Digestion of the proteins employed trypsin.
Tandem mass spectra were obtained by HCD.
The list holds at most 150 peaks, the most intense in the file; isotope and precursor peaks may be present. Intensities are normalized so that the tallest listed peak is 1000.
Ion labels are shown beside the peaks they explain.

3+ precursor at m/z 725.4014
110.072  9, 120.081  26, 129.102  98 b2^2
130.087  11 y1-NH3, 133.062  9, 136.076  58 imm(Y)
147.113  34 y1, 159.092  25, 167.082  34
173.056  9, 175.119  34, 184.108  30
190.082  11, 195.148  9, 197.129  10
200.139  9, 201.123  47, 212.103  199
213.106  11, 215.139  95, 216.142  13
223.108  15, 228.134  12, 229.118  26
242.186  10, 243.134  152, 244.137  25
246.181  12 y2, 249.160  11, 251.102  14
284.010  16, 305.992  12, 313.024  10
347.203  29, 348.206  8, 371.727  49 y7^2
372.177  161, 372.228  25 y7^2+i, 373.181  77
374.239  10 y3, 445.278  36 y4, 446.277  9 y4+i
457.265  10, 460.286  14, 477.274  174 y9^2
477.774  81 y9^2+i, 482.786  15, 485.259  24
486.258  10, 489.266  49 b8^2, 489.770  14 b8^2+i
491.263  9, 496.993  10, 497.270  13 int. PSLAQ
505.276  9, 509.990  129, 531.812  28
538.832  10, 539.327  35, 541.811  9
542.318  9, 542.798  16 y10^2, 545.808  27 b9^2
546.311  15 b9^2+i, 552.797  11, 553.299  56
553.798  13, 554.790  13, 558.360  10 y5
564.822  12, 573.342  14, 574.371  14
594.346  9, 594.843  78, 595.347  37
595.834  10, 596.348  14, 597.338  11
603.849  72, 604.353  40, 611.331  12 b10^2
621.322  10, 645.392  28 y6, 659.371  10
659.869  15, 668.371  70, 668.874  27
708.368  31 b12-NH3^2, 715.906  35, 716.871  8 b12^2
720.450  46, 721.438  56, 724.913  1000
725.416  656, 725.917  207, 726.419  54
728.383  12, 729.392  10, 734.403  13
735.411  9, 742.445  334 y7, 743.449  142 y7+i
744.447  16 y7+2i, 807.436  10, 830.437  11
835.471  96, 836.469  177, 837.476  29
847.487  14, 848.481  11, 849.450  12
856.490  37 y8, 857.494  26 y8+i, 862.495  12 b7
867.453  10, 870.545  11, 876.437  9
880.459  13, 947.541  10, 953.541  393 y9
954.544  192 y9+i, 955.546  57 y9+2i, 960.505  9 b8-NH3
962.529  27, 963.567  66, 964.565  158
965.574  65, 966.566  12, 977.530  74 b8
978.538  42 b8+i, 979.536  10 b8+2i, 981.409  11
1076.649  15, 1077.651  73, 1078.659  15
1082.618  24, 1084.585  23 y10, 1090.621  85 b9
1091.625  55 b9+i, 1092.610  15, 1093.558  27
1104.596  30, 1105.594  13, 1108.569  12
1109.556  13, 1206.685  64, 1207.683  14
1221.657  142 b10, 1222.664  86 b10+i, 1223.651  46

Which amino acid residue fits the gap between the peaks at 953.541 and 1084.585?
The residue matching the gap of 131.044 is methionine (M), residue mass 131.040.

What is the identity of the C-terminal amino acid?
K, lysine.

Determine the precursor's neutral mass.
That works out to 2173.182 Da: (m/z − 1.00728) × 3.

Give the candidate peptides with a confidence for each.
KKLESYLDLMPNPSLAQVK
Est. probability: 99%

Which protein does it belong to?
HAUS augmin-like complex subunit 1 (HAUS1, Q96CS2), residues 236 to 254.

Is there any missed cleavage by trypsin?
2: after K1 and K2.

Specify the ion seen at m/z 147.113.
m/z 147.113 is assigned as y1, that is, the last residue (K), charge 1+.

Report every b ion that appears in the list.
b2, b7, b8, b9, b10 and b12.